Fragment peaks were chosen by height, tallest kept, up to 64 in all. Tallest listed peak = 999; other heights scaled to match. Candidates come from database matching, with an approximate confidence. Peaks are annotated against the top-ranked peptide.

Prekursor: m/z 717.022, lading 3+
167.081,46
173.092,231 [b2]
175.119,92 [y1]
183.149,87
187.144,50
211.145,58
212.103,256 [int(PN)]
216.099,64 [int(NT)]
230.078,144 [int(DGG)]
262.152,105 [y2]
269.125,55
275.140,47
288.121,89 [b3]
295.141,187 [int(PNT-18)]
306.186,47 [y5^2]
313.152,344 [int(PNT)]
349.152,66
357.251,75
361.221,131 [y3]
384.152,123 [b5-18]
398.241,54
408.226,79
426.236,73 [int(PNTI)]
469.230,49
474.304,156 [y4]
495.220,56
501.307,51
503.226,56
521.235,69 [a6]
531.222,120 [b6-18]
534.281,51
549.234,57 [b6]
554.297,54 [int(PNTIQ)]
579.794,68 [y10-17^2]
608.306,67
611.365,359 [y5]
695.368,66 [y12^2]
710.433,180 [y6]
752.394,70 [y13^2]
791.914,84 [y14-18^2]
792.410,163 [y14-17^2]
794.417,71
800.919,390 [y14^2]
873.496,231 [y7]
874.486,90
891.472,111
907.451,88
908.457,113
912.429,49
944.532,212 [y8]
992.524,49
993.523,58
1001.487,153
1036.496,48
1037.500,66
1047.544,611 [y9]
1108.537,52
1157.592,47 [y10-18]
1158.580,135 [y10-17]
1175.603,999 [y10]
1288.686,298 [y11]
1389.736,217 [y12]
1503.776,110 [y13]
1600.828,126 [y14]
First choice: TADGGFPNTIQCAYVHLVSR
Confidence in the match: secure
Calculated mass: 2148.0422 Da
Matched intensity: 78%
Backbone bonds with an ion: 16 of 19
Protein match: Kallikrein-6 (KLK6, A0A6J2EVS8)
Position in protein: 148-167
Taxon: Zalophus californianus
Measured neutral mass: 2148.044 Da
Residues whose order the peaks leave open: T1-A2, G4-F6

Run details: Organism(s): Zalophus californianus. Sample details: material: cerebrospinal fluid; setting: stranded animals in rehabilitation, collected post-mortem. The peptides result from digestion with trypsin. Run on Orbitrap Fusion Lumos.